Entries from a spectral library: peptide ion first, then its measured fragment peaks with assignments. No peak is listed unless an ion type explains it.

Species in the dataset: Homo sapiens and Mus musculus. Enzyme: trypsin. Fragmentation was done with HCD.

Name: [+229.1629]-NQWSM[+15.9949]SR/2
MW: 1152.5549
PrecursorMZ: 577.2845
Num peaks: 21
112.086 12 imm(R-NH3)
158.092 31 y1-NH3
159.092 15 imm(W)
175.118 118 y1
230.169 137 whole tag
245.123 45 y2-NH3
262.150 39 y2
316.217 17 a1
344.212 45 b1
432.219 19 y4-CH4SO
444.275 24 a2
472.270 86 b2
545.285 999 p-CH4SO++
568.282 15 p-H2O++
618.298 22 y5-CH4SO
630.356 43 a3
658.350 48 b3
717.385 32 a4
727.375 17 b4-H2O
745.381 50 b4
828.417 30 b5-CH4SO
Confidence: 99%

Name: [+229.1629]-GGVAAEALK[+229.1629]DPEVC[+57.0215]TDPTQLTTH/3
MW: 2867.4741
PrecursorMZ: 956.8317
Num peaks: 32
110.071 263 imm(H)
156.076 830 y1
171.112 67 VA internal
199.108 53 PT internal
230.170 507 whole tag
239.113 243 y2-H2O
257.124 361 y2
287.191 56 b1
309.155 183 PTQ-H2O internal
327.166 197 PTQ internal
358.172 178 y3
415.288 82 a3
440.250 53 PTQL internal
443.282 194 b3
471.256 107 y4
514.317 204 b4
585.354 134 b5
628.392 221 b9++
685.904 999 b10++
714.396 169 b6
785.437 210 b7
797.415 192 y7
798.952 249 b12++
799.449 292 b12++ 13C
848.478 147 b13++
898.508 111 b8
928.507 140 b14++
979.023 58 b15++
1027.540 72 b16-H2O++
1036.537 357 b16++
1037.040 849 b16++ 13C
1127.068 65 b18-NH3++
Confidence: 99%

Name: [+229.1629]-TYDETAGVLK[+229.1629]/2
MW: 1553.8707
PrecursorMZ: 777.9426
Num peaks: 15
230.170 999 whole tag
303.221 59 a1
331.218 137 b1
376.276 342 y1
489.359 122 y2
494.282 48 b2
609.307 211 b3
645.451 89 y4
716.483 41 y5
738.350 80 b4
817.531 59 y6
910.437 43 b6
946.578 75 y7
967.456 125 b7
1066.524 78 b8
Confidence: 99%

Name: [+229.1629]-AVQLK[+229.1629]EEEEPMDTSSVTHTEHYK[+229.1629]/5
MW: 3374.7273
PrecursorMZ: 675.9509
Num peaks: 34
110.071 226 imm(H)
136.076 121 imm(Y)
230.171 635 whole tag
241.083 88 EE-H2O internal
259.093 102 EE internal
301.209 79 b1
344.128 170 PMD internal
376.278 437 y1
400.277 114 b2
499.845 506 b5++
513.772 95 y6-NH3++
522.280 217 y6++
528.337 184 b3
539.343 284 y2
564.367 399 b6++
572.805 207 y7++
628.889 431 b7++
665.857 208 y9++
693.411 756 b8++
709.372 191 y10++
709.875 205 y10++ 13C
757.934 999 b9++
759.899 110 y11++
760.402 145 y11++ 13C
805.441 114 y4
808.401 93 y12-H2O++
817.412 266 y12++
871.983 96 b11++
882.928 95 y13++
883.434 118 y13++ 13C
906.497 202 y5
929.493 101 b12++
929.995 164 b12++ 13C
1144.613 95 y7
Confidence: 99%